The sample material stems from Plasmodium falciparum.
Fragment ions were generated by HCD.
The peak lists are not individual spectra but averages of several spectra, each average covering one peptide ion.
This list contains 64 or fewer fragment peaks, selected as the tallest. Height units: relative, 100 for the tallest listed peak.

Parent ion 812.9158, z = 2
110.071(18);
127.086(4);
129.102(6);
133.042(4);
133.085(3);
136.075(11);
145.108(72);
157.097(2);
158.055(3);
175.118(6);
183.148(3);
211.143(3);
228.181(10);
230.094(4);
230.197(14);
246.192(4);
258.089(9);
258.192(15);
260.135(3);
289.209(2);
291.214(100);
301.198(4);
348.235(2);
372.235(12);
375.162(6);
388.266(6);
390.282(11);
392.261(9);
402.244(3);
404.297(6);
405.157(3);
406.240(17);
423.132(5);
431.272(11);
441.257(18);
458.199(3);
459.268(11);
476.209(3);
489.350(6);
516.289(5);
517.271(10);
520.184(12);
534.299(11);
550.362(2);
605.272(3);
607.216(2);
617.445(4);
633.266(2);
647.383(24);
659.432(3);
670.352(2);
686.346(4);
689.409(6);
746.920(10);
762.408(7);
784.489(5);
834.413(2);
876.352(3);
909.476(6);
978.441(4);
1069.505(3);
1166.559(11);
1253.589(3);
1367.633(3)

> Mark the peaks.
| m/z | ion |
|---|---|
| 291.214 | y1 |
| 145.108 | cleaved tag |
| 647.383 | y4 |
| 441.257 | b3-H2O |
| 406.240 | y2 |
| 258.192 | b1 |
| 230.197 | a1 |
| 520.184 | int. PC(cam)FD |
| 372.235 | b2 |
| 534.299 | y3 |
| 431.272 | a3 |
| 459.268 | b3 |
| 1166.559 | y8 |
| 517.271 | y3-NH3 |
| 258.089 | int. PC(cam) |
| 762.408 | y5 |
| 909.476 | y6 |
| 423.132 | int. C(cam)FD |
| 516.289 | y3-H2O |
| 133.042 | imm C(cam) |
| 978.441 | b7 |
| 230.094 | int. PC(cam)-CO |
| 405.157 | int. PC(cam)F |
| 1253.589 | y9 |
| 1069.505 | y7 |
| 1367.633 | y10 |
| 633.266 | int. PC(cam)FDL |

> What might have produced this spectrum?
(itraq4)-INSPC(cam)FDLQDK(itraq4) [confident, 99%]